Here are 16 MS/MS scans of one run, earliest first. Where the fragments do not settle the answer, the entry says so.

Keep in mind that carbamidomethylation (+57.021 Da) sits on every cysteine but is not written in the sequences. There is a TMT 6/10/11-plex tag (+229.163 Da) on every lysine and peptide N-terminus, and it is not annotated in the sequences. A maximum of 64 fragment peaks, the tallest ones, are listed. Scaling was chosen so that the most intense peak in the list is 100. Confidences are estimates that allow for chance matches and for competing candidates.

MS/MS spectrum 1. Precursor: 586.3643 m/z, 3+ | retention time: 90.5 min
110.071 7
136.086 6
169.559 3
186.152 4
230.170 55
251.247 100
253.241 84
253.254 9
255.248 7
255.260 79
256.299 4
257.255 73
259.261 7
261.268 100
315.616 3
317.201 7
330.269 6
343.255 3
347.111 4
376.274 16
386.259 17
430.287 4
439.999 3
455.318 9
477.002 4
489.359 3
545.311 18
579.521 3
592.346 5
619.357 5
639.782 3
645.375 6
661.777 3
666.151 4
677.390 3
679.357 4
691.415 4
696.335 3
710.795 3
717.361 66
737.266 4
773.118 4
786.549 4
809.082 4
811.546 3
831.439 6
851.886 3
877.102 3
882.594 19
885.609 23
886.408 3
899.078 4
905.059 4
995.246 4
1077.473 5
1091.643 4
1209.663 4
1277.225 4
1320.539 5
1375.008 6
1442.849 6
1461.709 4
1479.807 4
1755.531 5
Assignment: SLDGDPKPLK
Match probability: 75%
Fragment matches: 717.361 b5, 230.170 intact tag, 545.311 b3, 376.274 y1, 317.201 b1, 691.415 b9++, 430.287 b2, 489.359 y2

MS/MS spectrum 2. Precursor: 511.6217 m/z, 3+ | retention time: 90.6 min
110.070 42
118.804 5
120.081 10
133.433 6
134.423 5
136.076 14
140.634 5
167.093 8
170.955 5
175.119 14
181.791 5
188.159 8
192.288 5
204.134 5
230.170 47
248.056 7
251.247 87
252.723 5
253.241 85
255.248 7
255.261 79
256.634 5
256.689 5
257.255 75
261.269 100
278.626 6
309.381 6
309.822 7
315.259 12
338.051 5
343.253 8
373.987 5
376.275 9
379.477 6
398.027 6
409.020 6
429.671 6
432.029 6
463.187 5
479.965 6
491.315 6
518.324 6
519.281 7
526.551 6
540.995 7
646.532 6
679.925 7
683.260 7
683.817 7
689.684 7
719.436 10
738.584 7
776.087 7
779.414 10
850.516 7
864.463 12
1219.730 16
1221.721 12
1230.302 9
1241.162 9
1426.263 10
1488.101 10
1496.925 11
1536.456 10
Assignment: no confident match

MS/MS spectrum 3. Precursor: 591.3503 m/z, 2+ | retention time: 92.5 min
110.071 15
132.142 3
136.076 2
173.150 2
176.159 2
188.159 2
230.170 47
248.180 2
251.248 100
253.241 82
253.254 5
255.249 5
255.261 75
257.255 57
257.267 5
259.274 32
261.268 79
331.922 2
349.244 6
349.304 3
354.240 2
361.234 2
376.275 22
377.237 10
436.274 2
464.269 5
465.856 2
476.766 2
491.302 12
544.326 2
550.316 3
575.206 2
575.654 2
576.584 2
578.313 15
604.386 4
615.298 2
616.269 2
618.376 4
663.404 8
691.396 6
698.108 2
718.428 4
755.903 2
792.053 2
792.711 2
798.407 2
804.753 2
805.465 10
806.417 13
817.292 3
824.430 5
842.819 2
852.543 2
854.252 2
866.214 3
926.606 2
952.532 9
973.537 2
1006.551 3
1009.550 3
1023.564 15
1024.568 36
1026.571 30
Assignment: none found

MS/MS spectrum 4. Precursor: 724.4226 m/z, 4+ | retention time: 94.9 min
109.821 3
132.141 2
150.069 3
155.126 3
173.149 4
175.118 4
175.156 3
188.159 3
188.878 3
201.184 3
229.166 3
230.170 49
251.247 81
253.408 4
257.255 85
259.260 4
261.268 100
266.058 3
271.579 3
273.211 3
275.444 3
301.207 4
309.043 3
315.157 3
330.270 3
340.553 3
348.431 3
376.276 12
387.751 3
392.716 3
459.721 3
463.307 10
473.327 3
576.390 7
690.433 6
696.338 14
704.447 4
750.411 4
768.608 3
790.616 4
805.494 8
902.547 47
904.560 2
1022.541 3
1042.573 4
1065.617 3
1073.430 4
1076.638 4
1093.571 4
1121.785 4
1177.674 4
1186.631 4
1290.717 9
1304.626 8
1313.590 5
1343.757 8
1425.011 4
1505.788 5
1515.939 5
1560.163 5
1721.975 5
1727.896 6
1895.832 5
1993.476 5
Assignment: AAVKEQEEEKYPTQLSK
Match probability: 99%
Fragment matches: 230.170 intact tag, 902.547 y6, 376.276 y1, 463.307 y2, 1343.757 b8, 805.494 y5, 576.390 y3, 704.447 y4, 301.207 b1, 1065.617 y7, 273.211 a1

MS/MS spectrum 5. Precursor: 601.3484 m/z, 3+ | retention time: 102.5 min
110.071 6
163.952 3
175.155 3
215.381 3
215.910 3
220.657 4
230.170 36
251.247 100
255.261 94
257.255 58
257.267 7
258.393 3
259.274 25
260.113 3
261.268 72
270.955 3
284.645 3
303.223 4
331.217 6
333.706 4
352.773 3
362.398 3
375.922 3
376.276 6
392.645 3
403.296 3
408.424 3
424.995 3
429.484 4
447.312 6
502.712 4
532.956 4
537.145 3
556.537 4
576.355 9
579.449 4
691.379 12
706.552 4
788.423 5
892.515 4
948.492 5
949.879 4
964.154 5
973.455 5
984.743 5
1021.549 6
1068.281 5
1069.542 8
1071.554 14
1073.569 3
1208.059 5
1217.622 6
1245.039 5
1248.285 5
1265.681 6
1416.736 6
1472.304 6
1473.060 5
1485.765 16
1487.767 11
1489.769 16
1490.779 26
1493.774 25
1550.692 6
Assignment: TFFEKDEAK
Match probability: 75%
Fragment matches: 230.170 intact tag, 691.379 y4, 576.355 y3, 331.217 b1, 376.276 y1, 447.312 y2, 303.223 a1

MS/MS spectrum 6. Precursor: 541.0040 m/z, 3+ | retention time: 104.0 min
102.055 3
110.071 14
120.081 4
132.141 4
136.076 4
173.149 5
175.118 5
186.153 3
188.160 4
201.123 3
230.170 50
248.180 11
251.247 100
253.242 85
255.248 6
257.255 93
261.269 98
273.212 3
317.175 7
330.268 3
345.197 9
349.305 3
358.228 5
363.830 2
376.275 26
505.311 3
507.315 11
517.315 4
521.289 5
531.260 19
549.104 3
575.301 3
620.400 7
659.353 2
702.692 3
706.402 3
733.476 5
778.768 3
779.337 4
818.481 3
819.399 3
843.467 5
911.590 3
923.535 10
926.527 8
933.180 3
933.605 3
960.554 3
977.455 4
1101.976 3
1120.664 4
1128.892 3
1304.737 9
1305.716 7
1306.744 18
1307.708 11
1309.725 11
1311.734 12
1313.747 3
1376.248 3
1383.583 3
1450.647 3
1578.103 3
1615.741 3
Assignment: DADKLIMK
Match probability: 90%
Fragment matches: 230.170 intact tag, 376.275 y1, 531.260 b3, 507.315 y2, 345.197 b1, 620.400 y3, 733.476 y4

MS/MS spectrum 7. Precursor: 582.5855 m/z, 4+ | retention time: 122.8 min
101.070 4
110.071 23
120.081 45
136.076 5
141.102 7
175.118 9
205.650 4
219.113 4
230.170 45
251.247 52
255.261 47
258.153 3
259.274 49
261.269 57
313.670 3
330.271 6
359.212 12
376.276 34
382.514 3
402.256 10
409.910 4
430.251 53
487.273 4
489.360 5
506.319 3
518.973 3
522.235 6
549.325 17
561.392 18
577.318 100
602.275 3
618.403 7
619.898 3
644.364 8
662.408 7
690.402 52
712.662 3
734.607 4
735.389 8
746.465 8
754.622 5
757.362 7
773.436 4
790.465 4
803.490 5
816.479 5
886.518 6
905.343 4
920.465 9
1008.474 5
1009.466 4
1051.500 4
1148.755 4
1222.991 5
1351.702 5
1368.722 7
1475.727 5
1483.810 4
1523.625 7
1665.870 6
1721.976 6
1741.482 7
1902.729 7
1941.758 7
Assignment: not identified

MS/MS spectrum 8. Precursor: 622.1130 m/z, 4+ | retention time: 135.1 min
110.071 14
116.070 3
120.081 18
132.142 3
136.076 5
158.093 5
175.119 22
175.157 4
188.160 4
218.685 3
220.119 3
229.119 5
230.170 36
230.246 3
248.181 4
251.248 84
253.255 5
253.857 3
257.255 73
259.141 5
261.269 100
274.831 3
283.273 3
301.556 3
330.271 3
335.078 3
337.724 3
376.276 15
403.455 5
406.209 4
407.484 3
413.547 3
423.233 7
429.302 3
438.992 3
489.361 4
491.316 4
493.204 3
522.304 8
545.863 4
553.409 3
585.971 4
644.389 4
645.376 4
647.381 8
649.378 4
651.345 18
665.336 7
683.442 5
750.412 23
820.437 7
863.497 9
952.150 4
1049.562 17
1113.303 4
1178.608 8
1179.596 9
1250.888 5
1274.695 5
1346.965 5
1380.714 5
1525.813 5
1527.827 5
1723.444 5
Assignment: KTDFKEGEIVEVFTR
Match probability: 99%
Fragment matches: 230.170 intact tag, 750.412 y6, 175.119 y1, 120.081 F immonium, 651.345 y5, 1049.562 y9, 863.497 y7, 522.304 y4, 1178.608 y10, 423.233 y3, 259.141 y2-NH3, 158.093 y1-NH3, 406.209 y3-NH3

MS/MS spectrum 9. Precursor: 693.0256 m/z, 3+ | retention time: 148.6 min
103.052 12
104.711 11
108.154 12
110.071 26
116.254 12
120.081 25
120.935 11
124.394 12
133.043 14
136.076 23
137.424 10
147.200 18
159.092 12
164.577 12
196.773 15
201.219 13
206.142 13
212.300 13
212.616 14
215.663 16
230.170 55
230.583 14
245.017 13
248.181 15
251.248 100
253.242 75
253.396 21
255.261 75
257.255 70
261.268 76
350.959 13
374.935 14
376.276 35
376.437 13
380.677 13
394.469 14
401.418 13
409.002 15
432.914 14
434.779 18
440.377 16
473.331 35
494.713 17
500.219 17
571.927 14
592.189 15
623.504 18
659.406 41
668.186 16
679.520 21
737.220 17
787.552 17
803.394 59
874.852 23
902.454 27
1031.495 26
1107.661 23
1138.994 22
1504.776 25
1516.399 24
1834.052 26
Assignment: DLGCQVELNCPWK
Match probability: 70%
Fragment matches: 803.394 b5, 230.170 intact tag, 659.406 y3, 376.276 y1, 902.454 b6, 1031.495 b7, 133.043 C(cam) immonium, 159.092 W immonium

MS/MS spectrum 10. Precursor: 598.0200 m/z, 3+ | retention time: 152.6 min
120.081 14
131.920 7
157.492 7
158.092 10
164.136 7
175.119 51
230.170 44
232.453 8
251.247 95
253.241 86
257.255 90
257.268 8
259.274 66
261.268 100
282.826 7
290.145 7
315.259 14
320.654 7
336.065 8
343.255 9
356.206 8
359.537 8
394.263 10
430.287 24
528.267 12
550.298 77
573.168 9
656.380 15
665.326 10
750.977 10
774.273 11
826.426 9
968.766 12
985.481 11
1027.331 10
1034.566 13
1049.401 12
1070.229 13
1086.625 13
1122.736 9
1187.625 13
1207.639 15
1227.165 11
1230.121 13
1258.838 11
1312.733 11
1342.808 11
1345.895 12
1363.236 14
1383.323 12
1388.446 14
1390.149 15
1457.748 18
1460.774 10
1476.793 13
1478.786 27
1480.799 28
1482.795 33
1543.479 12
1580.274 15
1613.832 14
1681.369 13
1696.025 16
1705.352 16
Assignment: no confident match

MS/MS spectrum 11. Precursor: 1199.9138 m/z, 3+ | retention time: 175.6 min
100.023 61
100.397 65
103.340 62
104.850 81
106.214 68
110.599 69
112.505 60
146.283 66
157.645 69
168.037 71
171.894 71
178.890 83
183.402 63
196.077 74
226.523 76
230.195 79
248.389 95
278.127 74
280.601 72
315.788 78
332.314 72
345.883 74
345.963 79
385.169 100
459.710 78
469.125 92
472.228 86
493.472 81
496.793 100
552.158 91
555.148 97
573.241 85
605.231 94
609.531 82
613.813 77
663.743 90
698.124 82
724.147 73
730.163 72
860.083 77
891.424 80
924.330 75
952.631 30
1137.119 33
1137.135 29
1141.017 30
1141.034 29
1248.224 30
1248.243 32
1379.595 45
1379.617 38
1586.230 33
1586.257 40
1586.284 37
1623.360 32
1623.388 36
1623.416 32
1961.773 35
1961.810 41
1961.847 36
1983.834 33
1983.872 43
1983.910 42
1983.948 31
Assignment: no peptide assigned

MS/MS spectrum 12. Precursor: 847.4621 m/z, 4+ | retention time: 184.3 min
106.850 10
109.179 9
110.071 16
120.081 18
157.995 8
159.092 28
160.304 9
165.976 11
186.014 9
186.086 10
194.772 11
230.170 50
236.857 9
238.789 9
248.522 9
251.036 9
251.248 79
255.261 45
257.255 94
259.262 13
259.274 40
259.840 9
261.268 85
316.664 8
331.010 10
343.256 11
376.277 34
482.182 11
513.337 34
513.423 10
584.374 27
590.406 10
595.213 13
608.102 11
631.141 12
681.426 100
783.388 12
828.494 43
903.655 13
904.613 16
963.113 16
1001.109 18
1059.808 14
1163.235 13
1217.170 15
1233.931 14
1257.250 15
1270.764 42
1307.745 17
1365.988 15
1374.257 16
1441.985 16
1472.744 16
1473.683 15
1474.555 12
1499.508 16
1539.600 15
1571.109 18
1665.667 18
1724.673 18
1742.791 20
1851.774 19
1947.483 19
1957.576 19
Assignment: IIDKDINPYVDEWEAEGIFPAHK
Match probability: 90%
Fragment matches: 681.426 y4, 230.170 intact tag, 828.494 y5, 513.337 y2, 376.277 y1, 159.092 W immonium, 584.374 y3, 120.081 F immonium, 110.071 H immonium, 343.256 b1

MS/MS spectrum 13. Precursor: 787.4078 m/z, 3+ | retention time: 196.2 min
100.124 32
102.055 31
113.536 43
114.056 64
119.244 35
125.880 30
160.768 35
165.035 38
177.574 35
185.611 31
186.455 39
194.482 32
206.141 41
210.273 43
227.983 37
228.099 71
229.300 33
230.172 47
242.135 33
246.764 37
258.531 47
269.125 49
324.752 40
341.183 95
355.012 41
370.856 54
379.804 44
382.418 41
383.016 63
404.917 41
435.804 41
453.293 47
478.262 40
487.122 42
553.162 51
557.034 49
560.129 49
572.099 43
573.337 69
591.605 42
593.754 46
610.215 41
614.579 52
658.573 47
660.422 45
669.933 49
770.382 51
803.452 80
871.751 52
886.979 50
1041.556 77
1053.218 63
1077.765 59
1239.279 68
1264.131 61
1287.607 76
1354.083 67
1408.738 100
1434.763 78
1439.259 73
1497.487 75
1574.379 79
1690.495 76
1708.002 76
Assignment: no peptide assigned

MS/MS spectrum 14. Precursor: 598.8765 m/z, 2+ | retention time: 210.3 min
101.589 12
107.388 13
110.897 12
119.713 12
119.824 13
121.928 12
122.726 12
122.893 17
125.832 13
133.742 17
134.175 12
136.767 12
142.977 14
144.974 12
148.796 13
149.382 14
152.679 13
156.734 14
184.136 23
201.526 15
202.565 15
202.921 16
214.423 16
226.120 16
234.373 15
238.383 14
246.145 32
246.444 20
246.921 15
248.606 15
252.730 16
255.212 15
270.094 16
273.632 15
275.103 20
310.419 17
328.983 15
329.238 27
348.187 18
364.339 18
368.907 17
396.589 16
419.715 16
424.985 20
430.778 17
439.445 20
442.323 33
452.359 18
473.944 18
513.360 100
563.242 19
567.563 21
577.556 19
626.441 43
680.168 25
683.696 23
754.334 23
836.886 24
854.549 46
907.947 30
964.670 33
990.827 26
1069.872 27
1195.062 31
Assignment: VLAILDPQV
Match probability: 75%
Fragment matches: 513.360 b3, 854.549 b6, 626.441 b4, 442.323 b2, 246.145 y2, 329.238 b1

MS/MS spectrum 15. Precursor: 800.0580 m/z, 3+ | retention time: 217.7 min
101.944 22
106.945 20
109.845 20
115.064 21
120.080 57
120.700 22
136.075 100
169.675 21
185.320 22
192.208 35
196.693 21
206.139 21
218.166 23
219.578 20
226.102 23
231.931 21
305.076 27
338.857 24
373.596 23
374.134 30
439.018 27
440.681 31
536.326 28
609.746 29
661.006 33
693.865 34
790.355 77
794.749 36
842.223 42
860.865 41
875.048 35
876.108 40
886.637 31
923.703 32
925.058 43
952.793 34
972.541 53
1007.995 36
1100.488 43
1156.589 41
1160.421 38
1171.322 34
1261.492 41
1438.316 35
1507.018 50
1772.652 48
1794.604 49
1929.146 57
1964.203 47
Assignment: ECAEAYFYYGQSLLDLAR
Match probability: 50%
Fragment matches: 136.075 Y immonium, 790.355 b5, 120.080 F immonium, 972.541 y9, 1100.488 b7

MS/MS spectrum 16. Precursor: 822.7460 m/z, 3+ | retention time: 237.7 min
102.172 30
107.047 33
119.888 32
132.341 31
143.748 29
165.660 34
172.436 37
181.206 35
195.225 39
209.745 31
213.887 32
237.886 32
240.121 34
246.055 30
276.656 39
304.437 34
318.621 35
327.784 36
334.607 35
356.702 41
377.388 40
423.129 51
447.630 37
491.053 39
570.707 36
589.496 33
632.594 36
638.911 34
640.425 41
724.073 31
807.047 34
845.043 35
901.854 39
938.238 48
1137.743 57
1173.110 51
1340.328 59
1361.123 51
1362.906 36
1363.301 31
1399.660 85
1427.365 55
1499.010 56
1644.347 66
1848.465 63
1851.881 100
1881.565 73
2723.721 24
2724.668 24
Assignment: unassigned

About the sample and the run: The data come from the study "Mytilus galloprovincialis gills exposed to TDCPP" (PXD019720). The sample was obtained from Mytilus galloprovincialis. Experimental condition: run type: fraction series; material: gills; mixed conditions: control, solvent control (acetone) and TDCPP 10 µg/L at 7 and 28 days; extract: high pH reversed-phase peptide fraction; fraction: fraction 5. Protease used: trypsin. The spectra were recorded on LTQ Orbitrap Elite.